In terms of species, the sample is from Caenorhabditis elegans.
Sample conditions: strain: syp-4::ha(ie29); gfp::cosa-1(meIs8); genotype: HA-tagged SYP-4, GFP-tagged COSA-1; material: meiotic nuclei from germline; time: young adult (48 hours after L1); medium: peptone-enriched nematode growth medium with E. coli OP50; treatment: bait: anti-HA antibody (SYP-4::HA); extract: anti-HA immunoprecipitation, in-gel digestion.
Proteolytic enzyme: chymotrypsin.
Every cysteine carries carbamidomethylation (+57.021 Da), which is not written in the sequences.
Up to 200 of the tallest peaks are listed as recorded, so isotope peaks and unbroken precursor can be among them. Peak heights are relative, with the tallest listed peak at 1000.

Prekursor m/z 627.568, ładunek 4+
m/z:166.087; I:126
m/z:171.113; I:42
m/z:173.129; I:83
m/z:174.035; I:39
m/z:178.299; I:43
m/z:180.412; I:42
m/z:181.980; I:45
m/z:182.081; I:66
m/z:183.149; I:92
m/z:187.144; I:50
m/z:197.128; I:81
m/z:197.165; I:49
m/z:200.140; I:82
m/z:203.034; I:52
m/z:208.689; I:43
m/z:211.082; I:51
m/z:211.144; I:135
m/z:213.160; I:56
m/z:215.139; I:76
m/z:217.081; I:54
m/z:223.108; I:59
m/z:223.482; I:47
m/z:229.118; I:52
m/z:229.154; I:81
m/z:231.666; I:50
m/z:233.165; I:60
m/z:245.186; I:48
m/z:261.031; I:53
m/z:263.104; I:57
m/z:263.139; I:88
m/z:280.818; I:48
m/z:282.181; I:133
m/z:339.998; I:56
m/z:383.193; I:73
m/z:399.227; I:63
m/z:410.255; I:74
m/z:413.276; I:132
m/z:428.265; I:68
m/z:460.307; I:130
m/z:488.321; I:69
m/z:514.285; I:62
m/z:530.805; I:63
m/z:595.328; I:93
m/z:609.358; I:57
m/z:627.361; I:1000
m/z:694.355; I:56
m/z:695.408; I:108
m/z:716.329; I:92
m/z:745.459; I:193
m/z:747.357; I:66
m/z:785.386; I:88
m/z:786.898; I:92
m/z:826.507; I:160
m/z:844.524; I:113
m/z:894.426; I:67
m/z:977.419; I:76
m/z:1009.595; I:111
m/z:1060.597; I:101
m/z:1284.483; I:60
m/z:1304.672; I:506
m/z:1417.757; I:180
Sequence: EVKFDDEGGLIDEDTVEKSRIL - very likely
Share of listed intensity explained: 32%
Bond coverage: 10 of 21
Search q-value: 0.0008
Organism: Caenorhabditis elegans
Measured neutral mass: 2506.243 Da
Order not fixed by the main ion series: E1-V2, K3-G9, D14-T15, E17-K18, S19-R20
Annotation: 229.118 b2, 245.186 y2, 282.181 y7^3, 399.227 internal-GLID, 488.321 y4, 530.805 y9^2, 595.328 y10^2, 716.329 b6-18, 745.459 y6, 826.507 y7-18, 844.524 y7, 977.419 b9, 1060.597 y9, 1304.672 y11, 1417.757 y12